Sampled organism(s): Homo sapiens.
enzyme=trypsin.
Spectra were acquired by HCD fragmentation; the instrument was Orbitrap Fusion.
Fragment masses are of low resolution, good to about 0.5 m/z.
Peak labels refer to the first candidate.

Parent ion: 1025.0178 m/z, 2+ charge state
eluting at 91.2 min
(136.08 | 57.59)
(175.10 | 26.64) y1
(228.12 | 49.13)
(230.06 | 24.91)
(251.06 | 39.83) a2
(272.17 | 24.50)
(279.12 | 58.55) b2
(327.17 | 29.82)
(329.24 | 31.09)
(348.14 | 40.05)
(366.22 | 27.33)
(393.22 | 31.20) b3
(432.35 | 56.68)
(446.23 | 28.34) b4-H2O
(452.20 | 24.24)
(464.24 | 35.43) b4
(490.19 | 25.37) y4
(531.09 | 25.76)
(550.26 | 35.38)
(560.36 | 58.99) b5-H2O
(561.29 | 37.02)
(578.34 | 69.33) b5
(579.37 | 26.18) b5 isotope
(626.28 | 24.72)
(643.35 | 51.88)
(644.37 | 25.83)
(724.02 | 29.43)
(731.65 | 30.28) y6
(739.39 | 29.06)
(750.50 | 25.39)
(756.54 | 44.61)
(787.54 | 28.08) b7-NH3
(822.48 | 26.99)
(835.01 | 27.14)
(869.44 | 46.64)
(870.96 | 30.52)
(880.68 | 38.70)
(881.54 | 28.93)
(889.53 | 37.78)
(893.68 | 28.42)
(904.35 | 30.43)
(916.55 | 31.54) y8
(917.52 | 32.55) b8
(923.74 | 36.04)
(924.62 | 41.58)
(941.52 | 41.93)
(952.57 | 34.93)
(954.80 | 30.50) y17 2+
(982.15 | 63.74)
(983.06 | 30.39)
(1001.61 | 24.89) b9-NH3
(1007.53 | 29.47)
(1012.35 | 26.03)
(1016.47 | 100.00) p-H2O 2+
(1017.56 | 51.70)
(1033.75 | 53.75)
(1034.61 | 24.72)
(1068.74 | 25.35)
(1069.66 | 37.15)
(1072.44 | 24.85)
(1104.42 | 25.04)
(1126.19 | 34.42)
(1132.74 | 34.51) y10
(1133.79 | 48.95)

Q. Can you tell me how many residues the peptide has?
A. It has 18 residues.

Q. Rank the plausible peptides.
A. [+27.9949]-IHNANPELTDGQIQAMLR, probability 85%

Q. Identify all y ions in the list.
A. y1, y4, y6, y8, y10 and y17.

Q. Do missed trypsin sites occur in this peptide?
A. No missed cleavages.